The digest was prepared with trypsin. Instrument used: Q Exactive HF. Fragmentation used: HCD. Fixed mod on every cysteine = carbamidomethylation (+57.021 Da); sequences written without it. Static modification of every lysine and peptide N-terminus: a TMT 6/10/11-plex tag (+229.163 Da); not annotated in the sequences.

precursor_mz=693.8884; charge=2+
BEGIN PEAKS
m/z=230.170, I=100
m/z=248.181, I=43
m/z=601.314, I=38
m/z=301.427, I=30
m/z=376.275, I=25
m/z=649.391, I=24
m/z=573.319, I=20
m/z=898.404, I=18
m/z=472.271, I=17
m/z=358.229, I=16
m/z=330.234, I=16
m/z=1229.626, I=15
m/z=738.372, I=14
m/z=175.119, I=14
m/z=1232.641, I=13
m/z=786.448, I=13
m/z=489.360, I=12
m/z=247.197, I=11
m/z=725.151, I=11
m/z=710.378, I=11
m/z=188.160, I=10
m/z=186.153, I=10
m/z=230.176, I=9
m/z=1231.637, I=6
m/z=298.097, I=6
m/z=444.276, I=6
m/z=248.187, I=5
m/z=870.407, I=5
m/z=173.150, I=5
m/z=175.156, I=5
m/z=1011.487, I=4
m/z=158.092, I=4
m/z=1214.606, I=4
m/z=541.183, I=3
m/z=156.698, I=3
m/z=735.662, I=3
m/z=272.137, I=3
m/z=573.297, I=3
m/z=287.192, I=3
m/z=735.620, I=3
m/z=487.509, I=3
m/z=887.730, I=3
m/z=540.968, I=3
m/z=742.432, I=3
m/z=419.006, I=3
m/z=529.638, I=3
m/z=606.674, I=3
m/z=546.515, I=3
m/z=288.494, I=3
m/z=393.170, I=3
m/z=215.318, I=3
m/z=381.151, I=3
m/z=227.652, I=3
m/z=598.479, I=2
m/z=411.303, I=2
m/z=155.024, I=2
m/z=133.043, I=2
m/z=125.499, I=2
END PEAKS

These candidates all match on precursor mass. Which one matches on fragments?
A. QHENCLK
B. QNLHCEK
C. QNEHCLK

Selected: C, QNEHCLK.

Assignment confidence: probable, 90%
Fragment matches: 230.170 is cleaved tag | 601.314 is b3 | 376.275 is y1 | 649.391 is y3 | 573.319 is a3 | 898.404 is b5 | 472.271 is b2 | 358.229 is b1 | 330.234 is a1 | 738.372 is b4 | 786.448 is y4 | 489.360 is y2 | 710.378 is a4 | 444.276 is a2 | 870.407 is a5 | 1011.487 is b6 | 541.183 is int NEHC | 381.151 is int NEH | 133.043 is imm. C(cam)